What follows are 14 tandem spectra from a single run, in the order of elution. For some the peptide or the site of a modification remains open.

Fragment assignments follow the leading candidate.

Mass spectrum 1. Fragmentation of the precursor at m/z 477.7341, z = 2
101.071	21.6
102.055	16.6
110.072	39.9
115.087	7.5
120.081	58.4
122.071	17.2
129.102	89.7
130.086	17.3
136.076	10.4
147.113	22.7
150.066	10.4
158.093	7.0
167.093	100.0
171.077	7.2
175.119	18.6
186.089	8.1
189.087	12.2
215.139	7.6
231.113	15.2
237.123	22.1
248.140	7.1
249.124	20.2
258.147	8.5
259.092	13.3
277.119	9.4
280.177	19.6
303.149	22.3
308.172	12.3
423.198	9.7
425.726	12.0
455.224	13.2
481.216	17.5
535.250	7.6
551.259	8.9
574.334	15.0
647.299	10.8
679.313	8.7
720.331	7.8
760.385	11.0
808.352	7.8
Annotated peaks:
m/z 147.113: y1 +K
m/z 647.299: y5
m/z 760.385: y6 +L
m/z 308.172: b2 +H[Carbamidomethyl]L
m/z 423.198: b3 +D
m/z 551.259: b4 +Q
m/z 679.313: b5 +Q
m/z 808.352: b6 +E
m/z 129.102: y1-H2O
m/z 130.086: y1-NH3
m/z 258.147: y2-H2O
m/z 167.093: a1
m/z 280.177: a2
m/z 101.071: immonium Q
m/z 102.055: immonium E
m/z 110.072: immonium H
Suggested sequence: H[Carbamidomethyl]LDQQEK (prob. 65%); or [Carbamidomethyl]-HLDQQEK (prob. 20%)

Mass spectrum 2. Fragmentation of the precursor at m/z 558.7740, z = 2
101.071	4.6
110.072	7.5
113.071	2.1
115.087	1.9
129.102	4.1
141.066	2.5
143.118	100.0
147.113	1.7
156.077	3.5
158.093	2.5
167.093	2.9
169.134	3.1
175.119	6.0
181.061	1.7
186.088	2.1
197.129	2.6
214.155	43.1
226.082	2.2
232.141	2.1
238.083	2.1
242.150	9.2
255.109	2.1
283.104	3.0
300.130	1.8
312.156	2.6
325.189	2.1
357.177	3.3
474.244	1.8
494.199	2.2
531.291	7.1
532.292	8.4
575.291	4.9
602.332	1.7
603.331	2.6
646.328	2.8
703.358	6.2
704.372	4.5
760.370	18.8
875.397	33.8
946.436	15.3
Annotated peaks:
m/z 175.119: y1 +R
m/z 232.141: y2 +G
m/z 474.244: y4 +NQ
m/z 575.291: y5 +T
m/z 646.328: y6 +A
m/z 760.370: y8 +GG
m/z 875.397: y9 +D
m/z 946.436: y10 +A
m/z 242.150: b2 +[Carbamidomethyl]-LA
m/z 357.177: b3 +D
m/z 158.093: y1-NH3
m/z 143.118: a1
m/z 214.155: a2
m/z 186.088: internal QG
m/z 300.130: internal NQG
m/z 101.071: immonium Q
Suggested sequence: [Carbamidomethyl]-LADGGATNQGR (prob. 85%)

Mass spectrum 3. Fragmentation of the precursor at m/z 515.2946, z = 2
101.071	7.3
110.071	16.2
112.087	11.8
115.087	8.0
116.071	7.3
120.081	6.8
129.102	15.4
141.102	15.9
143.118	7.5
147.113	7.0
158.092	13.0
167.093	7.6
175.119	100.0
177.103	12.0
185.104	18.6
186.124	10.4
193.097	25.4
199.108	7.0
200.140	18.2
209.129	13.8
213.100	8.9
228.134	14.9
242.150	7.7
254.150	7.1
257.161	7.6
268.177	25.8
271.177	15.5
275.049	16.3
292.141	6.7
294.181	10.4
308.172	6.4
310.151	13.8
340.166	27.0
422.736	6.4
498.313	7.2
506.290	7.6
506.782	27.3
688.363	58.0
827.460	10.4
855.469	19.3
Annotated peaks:
m/z 175.119: y1 +R
m/z 688.363: y6
m/z 422.736: y7(2+) +R
m/z 186.124: b1 +[Carbamidomethyl]-K
m/z 855.469: b7
m/z 158.092: y1-NH3
m/z 506.290: parent-H2O(2+)
m/z 506.782: parent-NH3(2+)
m/z 112.087: immonium R-NH3
Suggested sequence: [Carbamidomethyl]-KRPSSLER (prob. 35%)

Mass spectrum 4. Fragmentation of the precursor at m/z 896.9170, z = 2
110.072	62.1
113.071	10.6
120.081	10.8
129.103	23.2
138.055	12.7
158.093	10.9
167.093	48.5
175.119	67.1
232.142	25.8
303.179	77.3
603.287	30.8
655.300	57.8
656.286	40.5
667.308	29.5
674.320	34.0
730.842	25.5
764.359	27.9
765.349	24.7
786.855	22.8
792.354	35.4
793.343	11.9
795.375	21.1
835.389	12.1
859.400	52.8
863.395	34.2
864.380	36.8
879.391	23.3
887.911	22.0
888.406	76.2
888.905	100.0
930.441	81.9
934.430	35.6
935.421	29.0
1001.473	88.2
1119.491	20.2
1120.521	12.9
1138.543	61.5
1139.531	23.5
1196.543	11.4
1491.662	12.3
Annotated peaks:
m/z 175.119: y1 +R
m/z 232.142: y2 +G
m/z 303.179: y3 +A
m/z 603.287: y6 +GNE
m/z 674.320: y7 +A
m/z 859.400: y9 +GQ
m/z 930.441: y10 +A
m/z 1001.473: y11 +A
m/z 1138.543: y12 +H
m/z 730.842: y15(2+) +GAH[Carbamidomethyl]
m/z 655.300: b6
m/z 792.354: b7 +H
m/z 863.395: b8 +A
m/z 934.430: b9 +A
m/z 158.093: y1-NH3
m/z 1120.521: y12-H2O
m/z 764.359: a7
m/z 887.911: parent-H2O(2+)
m/z 888.406: parent-NH3(2+)
m/z 110.072: immonium H
m/z 120.081: immonium F
m/z 888.905: parent-NH3(2+)+i
Suggested sequence: FGQGAH[Carbamidomethyl]HAAGQAGNEAGR (prob. 55%); or [Carbamidomethyl]-FGQGAHHAAGQAGNEAGR (prob. 15%)

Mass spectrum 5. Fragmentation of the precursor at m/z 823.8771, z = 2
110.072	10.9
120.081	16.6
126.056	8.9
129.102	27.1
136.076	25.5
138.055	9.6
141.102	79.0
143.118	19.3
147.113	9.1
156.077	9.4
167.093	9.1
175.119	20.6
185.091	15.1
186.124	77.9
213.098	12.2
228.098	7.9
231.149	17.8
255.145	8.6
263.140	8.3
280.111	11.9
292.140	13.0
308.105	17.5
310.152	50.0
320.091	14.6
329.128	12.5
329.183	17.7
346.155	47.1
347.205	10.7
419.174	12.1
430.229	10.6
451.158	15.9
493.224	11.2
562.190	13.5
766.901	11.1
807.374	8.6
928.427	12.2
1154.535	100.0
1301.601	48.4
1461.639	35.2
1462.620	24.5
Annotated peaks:
m/z 175.119: y1 +R
m/z 347.205: y3 +AT
m/z 1154.535: y10
m/z 1301.601: y11 +F
m/z 1461.639: y12 +C[Carbamidomethyl]
m/z 186.124: b1 +[Carbamidomethyl]-K
m/z 346.155: b2 +C[Carbamidomethyl]
m/z 493.224: b3 +F
m/z 329.128: b2-NH3
m/z 280.111: internal C[Carbamidomethyl]F-CO
m/z 308.105: internal C[Carbamidomethyl]F
m/z 120.081: immonium F
m/z 136.076: immonium Y
Suggested sequence: [Carbamidomethyl]-KC[Carbamidomethyl]FPESYTTEATR (prob. 75%); or K[Carbamidomethyl]C[Carbamidomethyl]FPESYTTEATR (prob. 15%)

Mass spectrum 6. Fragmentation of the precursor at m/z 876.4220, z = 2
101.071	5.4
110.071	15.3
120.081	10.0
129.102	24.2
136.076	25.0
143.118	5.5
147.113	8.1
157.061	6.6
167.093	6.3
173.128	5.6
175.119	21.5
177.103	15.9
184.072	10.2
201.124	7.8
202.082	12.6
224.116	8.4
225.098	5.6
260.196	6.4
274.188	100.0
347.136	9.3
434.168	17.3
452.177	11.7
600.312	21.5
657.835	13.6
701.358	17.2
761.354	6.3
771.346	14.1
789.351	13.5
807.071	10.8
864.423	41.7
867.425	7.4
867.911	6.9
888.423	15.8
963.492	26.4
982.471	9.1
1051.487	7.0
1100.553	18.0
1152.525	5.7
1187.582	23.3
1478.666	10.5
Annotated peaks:
m/z 175.119: y1 +R
m/z 274.188: y2 +V
m/z 600.312: y5 +PND
m/z 701.358: y6 +T
m/z 864.423: y7 +Y
m/z 963.492: y8 +V
m/z 1100.553: y9 +H
m/z 1187.582: y10 +S
m/z 202.082: b2 +[Carbamidomethyl]-GS
m/z 452.177: b4 +YS
m/z 789.351: b7 +LSH
m/z 888.423: b8 +V
m/z 1051.487: b9 +Y
m/z 1152.525: b10 +T
m/z 1478.666: b13 +PND
m/z 184.072: b2-H2O
m/z 347.136: b3-H2O
m/z 434.168: b4-H2O
m/z 771.346: b7-H2O
m/z 761.354: a7
m/z 867.425: parent-H2O(2+)
m/z 867.911: parent-NH3(2+)
m/z 173.128: internal SL-CO
m/z 201.124: internal SL
m/z 225.098: internal SH
m/z 110.071: immonium H
m/z 136.076: immonium Y
Suggested sequence: [Carbamidomethyl]-GSYSLSHVYTPNDVR (prob. 70%)

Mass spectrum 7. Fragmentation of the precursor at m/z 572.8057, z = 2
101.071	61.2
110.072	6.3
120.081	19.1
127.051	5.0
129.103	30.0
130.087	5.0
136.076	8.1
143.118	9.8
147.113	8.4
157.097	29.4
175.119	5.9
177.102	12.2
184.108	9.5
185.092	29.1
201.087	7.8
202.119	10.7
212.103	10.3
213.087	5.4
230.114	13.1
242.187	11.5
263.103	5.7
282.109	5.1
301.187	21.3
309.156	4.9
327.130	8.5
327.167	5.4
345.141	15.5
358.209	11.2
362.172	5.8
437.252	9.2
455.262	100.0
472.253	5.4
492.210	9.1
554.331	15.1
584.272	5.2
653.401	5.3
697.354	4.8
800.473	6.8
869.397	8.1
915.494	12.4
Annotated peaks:
m/z 147.113: y1 +K
m/z 301.187: y3 +PG
m/z 358.209: y4 +G
m/z 455.262: y5 +P
m/z 554.331: y6 +V
m/z 653.401: y7 +V
m/z 800.473: y8 +F
m/z 915.494: y9 +D
m/z 230.114: b2 +[Carbamidomethyl]-AT
m/z 345.141: b3 +D
m/z 492.210: b4 +F
m/z 129.103: y1-H2O
m/z 130.087: y1-NH3
m/z 212.103: b2-H2O
m/z 327.130: b3-H2O
m/z 101.071: a1
m/z 202.119: a2
m/z 263.103: internal DF
m/z 309.156: internal PGPG
m/z 362.172: internal DFV
m/z 120.081: immonium F
Suggested sequence: [Carbamidomethyl]-ATDFVVPGPGK (prob. 70%)

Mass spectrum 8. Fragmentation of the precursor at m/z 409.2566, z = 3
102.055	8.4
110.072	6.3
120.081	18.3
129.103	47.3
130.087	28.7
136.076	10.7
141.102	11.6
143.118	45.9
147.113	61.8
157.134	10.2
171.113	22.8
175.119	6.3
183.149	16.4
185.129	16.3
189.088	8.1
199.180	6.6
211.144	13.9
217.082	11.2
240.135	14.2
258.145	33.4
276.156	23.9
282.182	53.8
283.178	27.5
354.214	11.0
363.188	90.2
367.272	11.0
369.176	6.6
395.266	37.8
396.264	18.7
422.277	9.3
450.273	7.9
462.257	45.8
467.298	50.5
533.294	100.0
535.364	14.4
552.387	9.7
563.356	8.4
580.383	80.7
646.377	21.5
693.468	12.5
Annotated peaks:
m/z 147.113: y1 +K
m/z 276.156: y2 +E
m/z 363.188: y3 +S
m/z 462.257: y4 +V
m/z 533.294: y5 +A
m/z 646.377: y6 +I
m/z 283.178: b2 +[Carbamidomethyl]-KP
m/z 396.264: b3 +I
m/z 467.298: b4 +A
m/z 580.383: b5 +L
m/z 693.468: b6 +I
m/z 129.103: y1-H2O
m/z 130.087: y1-NH3
m/z 258.145: y2-H2O
m/z 450.273: b4-NH3
m/z 563.356: b5-NH3
m/z 282.182: b5-NH3(2+)
m/z 552.387: a5
m/z 143.118: internal AV-CO
m/z 157.134: internal IA-CO
m/z 171.113: internal AV
m/z 183.149: internal PI-CO
m/z 185.129: internal IA
m/z 189.088: internal SE-CO
m/z 211.144: internal PI
m/z 217.082: internal SE
m/z 395.266: internal PIAL
m/z 102.055: immonium E
Suggested sequence: [Carbamidomethyl]-KPIALIAVSEK (prob. 65%)

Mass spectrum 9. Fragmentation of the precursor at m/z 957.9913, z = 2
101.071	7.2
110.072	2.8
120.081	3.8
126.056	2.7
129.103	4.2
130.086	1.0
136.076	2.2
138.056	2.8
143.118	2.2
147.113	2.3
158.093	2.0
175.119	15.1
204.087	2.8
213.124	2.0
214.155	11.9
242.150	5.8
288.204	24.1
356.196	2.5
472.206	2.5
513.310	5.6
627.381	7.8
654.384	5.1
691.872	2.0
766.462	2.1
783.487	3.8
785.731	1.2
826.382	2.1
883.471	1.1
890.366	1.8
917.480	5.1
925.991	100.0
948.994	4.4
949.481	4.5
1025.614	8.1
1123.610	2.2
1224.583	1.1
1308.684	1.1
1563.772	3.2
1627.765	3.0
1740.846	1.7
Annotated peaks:
m/z 175.119: y1 +R
m/z 288.204: y2 +L
m/z 627.381: y5 +PLE
m/z 783.487: y6 +R
m/z 1025.614: y8 +LE
m/z 513.310: y8(2+)
m/z 242.150: b2 +[Carbamidomethyl]-AL
m/z 356.196: b3 +N
m/z 890.366: b8
m/z 1627.765: b14
m/z 1740.846: b15 +L
m/z 158.093: y1-NH3
m/z 766.462: y6-NH3
m/z 1123.610: y9-NH3
m/z 1308.684: y11-NH3
m/z 1563.772: b14-CH4SO
m/z 101.071: a1
m/z 214.155: a2
m/z 925.991: parent-CH4SO(2+)
m/z 948.994: parent-H2O(2+)
m/z 949.481: parent-NH3(2+)
Suggested sequence: [Carbamidomethyl]-ALNSM[Oxidation]GQDLERPLELR (prob. 40%)

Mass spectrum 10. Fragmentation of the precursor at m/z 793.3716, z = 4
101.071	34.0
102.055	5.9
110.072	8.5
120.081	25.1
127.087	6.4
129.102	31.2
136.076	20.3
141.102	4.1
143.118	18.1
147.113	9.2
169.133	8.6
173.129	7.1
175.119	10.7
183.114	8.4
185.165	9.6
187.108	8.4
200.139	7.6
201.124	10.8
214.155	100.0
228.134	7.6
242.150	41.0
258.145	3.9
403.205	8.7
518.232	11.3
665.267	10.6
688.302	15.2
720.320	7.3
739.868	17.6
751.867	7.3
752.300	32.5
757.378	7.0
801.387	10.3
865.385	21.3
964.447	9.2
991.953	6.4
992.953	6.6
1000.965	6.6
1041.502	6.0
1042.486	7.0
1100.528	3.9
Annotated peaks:
m/z 175.119: y1 +R
m/z 403.205: y3 +NN
m/z 518.232: y4 +D
m/z 665.267: y5 +M[Oxidation]
m/z 752.300: y6 +S
m/z 865.385: y7 +L
m/z 964.447: b8
m/z 688.302: y6-CH4SO
m/z 801.387: y7-CH4SO
m/z 101.071: immonium Q
m/z 102.055: immonium E
m/z 110.072: immonium H
m/z 120.081: immonium F
Suggested sequence: C[Carbamidomethyl]LFEAEITQIQ[Deamidated]SHISDMSVILSM[Oxidation]DNNR isolated at M+2 (prob. 35%); or C[Carbamidomethyl]LFEAEITQ[Deamidated]IQSHISDMSVILSM[Oxidation]DNNR isolated at M+2 (prob. 35%); or C[Carbamidomethyl]LFEAEITQIQSHISDMSVILSM[Oxidation]DNNR isolated at M+3 (prob. 15%)

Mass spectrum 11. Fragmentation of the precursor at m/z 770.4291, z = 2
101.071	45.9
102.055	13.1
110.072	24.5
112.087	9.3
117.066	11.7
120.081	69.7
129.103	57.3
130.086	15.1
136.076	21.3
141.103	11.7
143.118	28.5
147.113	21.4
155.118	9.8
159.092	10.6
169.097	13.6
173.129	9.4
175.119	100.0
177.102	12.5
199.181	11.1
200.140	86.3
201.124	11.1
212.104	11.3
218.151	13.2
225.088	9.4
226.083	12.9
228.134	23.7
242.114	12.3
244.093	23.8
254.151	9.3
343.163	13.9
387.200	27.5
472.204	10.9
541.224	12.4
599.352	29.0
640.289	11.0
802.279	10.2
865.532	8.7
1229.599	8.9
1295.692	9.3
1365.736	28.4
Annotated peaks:
m/z 175.119: y1 +R
m/z 387.200: y3 +PD
m/z 599.352: y10(2+)
m/z 228.134: b2 +[Carbamidomethyl]-AV
m/z 343.163: b3 +D
m/z 472.204: b4 +E
m/z 1365.736: b12
m/z 865.532: y7-NH3
m/z 1295.692: y11-NH3
m/z 541.224: b5-H2O
m/z 640.289: b6-H2O
m/z 101.071: a1
m/z 200.140: a2
m/z 102.055: immonium E
m/z 112.087: immonium R-NH3
Suggested sequence: [Carbamidomethyl]-AVDESVLLLRPDR (prob. 35%)

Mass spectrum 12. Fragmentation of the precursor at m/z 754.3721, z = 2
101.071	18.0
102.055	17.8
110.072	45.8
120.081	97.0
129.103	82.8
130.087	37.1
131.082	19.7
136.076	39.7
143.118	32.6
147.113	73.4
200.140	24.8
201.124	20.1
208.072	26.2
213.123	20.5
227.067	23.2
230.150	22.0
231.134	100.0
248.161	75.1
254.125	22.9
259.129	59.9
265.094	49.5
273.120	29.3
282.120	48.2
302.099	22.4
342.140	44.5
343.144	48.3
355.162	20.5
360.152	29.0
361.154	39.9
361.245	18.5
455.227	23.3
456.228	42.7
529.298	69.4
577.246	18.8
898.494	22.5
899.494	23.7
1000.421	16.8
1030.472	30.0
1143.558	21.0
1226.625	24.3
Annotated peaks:
m/z 147.113: y1 +K
m/z 248.161: y2 +T
m/z 361.245: y3 +L
m/z 1226.625: y10
m/z 282.120: b2 +SH[Carbamidomethyl]
m/z 577.246: b5 +SAH
m/z 1000.421: b8 +FFE
m/z 129.103: y1-H2O
m/z 130.087: y1-NH3
m/z 230.150: y2-H2O
m/z 231.134: y2-NH3
m/z 254.125: a2
m/z 102.055: immonium E
m/z 110.072: immonium H
m/z 120.081: immonium F
Suggested sequence: SH[Carbamidomethyl]SAHFFEFLTK (prob. 60%); or [Carbamidomethyl]-SHSAHFFEFLTK (prob. 10%)

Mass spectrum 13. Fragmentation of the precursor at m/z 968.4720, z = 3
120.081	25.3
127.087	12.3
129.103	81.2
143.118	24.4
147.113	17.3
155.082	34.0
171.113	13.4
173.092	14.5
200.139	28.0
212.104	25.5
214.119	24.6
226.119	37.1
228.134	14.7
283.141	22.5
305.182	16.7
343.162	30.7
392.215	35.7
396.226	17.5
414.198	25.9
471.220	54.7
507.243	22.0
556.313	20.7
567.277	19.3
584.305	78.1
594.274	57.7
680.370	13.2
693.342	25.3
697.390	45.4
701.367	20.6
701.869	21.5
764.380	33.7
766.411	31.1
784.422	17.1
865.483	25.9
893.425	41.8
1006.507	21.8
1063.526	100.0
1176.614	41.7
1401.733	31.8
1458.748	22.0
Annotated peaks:
m/z 147.113: y1 +K
m/z 305.182: y3 +GT
m/z 392.215: y4 +S
m/z 507.243: y5 +D
m/z 594.274: y6 +S
m/z 693.342: y7 +V
m/z 764.380: y8 +A
m/z 893.425: y9 +E
m/z 1006.507: y10 +L
m/z 1063.526: y11 +G
m/z 1176.614: y12 +L
m/z 1401.733: y15 +PGA
m/z 701.367: y15(2+)
m/z 1458.748: y16 +G
m/z 214.119: b2 +[Carbamidomethyl]-VG
m/z 343.162: b3 +E
m/z 414.198: b4 +A
m/z 471.220: b5 +G
m/z 584.305: b6 +L
m/z 697.390: b7 +L
m/z 784.422: b8 +S
m/z 766.411: b8-H2O
m/z 865.483: b9-H2O
m/z 129.103: a1
m/z 556.313: a6
m/z 127.087: internal GP-CO
m/z 143.118: internal GL-CO
m/z 155.082: internal GP
m/z 171.113: internal GL
m/z 212.104: internal GPG
m/z 226.119: internal AGP
m/z 283.141: internal AGPG
m/z 396.226: internal PGALG
m/z 701.869: y15(2+)+i
Suggested sequence: [Carbamidomethyl]-VGEAGLLSVDC[Carbamidomethyl]SEAGPGALGLEAVSDSGTK (prob. 70%)

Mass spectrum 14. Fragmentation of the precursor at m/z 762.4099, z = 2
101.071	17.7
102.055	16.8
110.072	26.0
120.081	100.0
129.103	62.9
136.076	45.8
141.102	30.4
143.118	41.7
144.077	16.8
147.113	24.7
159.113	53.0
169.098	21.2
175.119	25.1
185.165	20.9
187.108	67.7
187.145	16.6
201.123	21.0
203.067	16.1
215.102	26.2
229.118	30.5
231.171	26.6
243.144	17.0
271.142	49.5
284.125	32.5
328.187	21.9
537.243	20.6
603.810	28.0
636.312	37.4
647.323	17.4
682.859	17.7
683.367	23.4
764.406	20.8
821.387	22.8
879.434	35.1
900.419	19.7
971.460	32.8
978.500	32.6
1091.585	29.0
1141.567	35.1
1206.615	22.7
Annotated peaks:
m/z 231.171: y2 +VL
m/z 537.243: b5
m/z 636.312: b6 +V
m/z 764.406: b7 +K
m/z 879.434: b8 +D
m/z 978.500: b9 +V
m/z 1091.585: b10 +L
m/z 1206.615: b11 +D
m/z 603.810: b11(2+)
m/z 647.323: b12(2+) +S
m/z 101.071: a2
m/z 328.187: internal DVL
m/z 110.072: immonium H
Suggested sequence: GAVH[Carbamidomethyl]DVKDVLDSVL (prob. 55%); or [Carbamidomethyl]-GAVHDVKDVLDSVL (prob. 15%); or GAVHD[Carbamidomethyl]VKDVLDSVL (prob. 5%)

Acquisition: Sample source (organism): Homo sapiens. Recorded for this sample: material: skin stratum corneum (tape strip); clinical group: actinic keratosis lesion. The protein sample was treated with trypsin for digestion. The instrument in this experiment was Q Exactive; ions were fragmented by HCD.